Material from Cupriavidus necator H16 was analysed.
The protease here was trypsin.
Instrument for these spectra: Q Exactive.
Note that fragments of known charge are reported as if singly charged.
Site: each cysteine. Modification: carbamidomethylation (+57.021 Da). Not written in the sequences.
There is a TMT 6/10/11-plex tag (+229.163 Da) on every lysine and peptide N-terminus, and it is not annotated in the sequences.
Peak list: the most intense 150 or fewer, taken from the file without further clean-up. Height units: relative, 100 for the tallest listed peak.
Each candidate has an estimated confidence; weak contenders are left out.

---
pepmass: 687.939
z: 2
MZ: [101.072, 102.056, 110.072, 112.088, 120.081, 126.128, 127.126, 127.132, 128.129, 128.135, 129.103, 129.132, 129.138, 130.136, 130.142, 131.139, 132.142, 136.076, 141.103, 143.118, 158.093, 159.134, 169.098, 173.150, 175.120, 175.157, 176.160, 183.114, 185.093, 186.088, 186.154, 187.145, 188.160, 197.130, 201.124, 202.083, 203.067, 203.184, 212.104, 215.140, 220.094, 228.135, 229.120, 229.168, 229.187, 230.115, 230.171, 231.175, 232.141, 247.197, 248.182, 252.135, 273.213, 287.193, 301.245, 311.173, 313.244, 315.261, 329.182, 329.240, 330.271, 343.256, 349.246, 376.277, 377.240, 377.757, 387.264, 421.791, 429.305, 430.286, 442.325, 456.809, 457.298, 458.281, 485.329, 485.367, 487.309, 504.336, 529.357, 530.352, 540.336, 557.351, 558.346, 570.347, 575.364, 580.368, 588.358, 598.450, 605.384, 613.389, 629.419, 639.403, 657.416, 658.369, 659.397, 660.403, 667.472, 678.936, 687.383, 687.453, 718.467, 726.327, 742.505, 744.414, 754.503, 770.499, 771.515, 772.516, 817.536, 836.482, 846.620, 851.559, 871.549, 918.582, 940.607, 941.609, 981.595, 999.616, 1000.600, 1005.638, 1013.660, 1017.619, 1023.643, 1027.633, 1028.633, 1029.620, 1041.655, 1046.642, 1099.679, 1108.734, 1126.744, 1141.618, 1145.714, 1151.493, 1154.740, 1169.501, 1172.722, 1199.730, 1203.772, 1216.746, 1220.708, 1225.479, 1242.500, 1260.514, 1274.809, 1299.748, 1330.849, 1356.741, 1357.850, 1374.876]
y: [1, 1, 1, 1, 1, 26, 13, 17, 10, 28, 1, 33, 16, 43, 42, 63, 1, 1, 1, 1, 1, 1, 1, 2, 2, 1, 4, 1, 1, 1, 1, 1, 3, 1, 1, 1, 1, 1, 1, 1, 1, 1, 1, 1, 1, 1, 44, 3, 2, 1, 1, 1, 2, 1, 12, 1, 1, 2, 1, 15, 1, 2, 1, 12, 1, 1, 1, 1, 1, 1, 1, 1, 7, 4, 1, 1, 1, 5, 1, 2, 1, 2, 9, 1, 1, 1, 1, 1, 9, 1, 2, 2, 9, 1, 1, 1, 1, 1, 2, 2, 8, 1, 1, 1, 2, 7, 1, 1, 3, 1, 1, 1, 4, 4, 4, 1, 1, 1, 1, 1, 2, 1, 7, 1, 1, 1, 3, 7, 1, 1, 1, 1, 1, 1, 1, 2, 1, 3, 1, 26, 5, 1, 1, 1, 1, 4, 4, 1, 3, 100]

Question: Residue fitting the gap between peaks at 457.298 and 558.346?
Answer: They sit 101.048 apart, and that matches threonine (T) (residue mass 101.048).

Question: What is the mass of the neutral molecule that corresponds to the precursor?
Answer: From (m/z − 1.00728) × 2 we get 1373.863 Da.

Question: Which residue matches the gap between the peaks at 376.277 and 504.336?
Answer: A gap of 128.059 fits glutamine (Q), residue mass 128.059.

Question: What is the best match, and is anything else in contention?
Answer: VQTVLTQK (0.99)

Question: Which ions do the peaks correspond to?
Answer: Q immonium 101.07, reporter ion 126.13, reporter ion 127.13, reporter ion 127.13, reporter ion 128.13, reporter ion 128.14, reporter ion 129.13, reporter ion 129.14, reporter ion 130.14, reporter ion 130.14, reporter ion 131.14, reporter ion 13C 132.14, tag ion 230.17, tag ion 13C 231.18, a1 301.25, int. QTV-H2O 311.17, int. QTV 329.18, b1 329.24, y1 376.28, a2 429.31, b2 457.30, y2-NH3 487.31, y2 504.34, a3 530.35, b3-H2O 540.34, b3 558.35, y3-NH3 588.36, y3 605.38, a4 629.42, b4-H2O 639.40, b4 657.42, p-H2O^2+ 678.94, y4 718.47, a5 742.51, b5 770.50, y5 817.54, b6 871.55, y6 918.58, b7-H2O 981.60, y7-NH3 1029.62, y7 1046.64, p 1374.88

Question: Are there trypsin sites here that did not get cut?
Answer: None were missed.

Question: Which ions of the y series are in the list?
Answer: y1, y2, y3, y4, y5, y6 and y7.